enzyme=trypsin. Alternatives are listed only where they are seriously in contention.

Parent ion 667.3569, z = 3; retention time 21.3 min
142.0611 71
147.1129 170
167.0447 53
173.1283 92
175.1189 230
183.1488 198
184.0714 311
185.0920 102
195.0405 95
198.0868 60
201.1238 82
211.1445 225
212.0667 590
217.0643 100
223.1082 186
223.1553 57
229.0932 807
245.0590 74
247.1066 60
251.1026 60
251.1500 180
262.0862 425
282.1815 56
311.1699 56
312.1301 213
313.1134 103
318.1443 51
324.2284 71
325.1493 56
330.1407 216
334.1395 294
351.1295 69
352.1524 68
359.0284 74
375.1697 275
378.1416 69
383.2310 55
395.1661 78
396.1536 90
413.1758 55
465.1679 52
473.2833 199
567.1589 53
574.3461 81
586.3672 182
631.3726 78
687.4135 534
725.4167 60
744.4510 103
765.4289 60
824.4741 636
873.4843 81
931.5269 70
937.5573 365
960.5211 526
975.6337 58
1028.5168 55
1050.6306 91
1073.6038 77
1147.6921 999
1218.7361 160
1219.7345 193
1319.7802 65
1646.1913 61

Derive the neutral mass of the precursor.
Multiplying (m/z − 1.00728) by 3 gives a neutral mass of 1999.049 Da.

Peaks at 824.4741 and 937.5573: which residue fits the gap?
The gap amounts to 113.0832; the matching residue is leucine or isoleucine (L/I) at residue mass 113.0841.

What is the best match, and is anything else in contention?
1. NNTTSYTAPILHTLGLQR (confidence 0.99)

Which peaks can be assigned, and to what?
y10 at 1147.6921 | b2 at 229.0932 | y7 at 824.4741 | b2-NH3 at 212.0667 | y6 at 687.4135 | y8 at 937.5573 | internal TSY-H2O at 334.1395 | y1 at 175.1189 | internal PI at 211.1445 | b3 at 330.1407 | b3-H2O at 312.1301 | y4 at 473.2833 | internal PI-CO at 183.1488 | y11 isotope at 1219.7345 | internal SY-CO at 223.1082 | y5 at 586.3672 | internal LH at 251.1500 | y11 at 1218.7361 | b3-NH3 at 313.1134 | y10^2 at 574.3461 | internal PIL at 324.2284 | internal TSY at 352.1524 | y12 at 1319.7802 | internal SY at 251.1026 | internal LH-CO at 223.1553 | internal API at 282.1815 | b4-H2O at 413.1758 | internal TAPI at 383.2310

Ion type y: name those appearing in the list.
y1, y4, y5, y6, y7, y8, y10, y11 and y12.